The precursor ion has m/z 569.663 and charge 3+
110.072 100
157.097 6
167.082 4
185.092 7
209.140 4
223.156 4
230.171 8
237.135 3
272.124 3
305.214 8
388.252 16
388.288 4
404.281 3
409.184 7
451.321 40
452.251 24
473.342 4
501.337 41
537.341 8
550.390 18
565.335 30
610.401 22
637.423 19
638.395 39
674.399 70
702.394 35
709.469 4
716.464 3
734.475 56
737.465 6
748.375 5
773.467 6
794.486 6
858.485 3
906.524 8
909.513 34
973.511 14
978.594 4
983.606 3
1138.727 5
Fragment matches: 451.321 y1 +K(+304.21) | 550.390 y2 +V | 637.423 y3 +S | 734.475 y4 +P | 906.524 y6 +GD | 452.251 b1 +(+304.21)-M(+15.99) | 565.335 b2 +L | 702.394 b3 +H | 858.485 b5 +VG | 973.511 b6 +D | 716.464 y4-H2O | 501.337 b2-CH4SO | 638.395 b3-CH4SO | 737.465 b4-CH4SO | 794.486 b5-CH4SO | 909.513 b6-CH4SO | 537.341 a2 | 674.399 a3 | 157.097 internal VG | 167.082 internal PS-H2O | 185.092 internal PS | 209.140 internal HV-CO | 237.135 internal HV | 272.124 internal VGD | 409.184 internal HVGD | 110.072 imm H | 305.214 tag ion
Suggested sequence: (+304.21)-M(+15.99)LHVGDPSVK(+304.21) (almost certain)
Share of listed intensity explained: 87%
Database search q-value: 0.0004
Protein match: Plakophilin-2 (PKP2, Q99959)
Protein positions: 737-746
Species: Homo sapiens
Observed mass: 1705.967 Da
Stretches of unproven order: none

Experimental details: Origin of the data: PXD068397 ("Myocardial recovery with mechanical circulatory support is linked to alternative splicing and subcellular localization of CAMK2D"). Species of origin: Homo sapiens. The protein sample was treated with trypsin for digestion. Spectra from Q Exactive HF-X. Where isotope peaks gave a fragment's charge, it was converted to its singly charged m/z.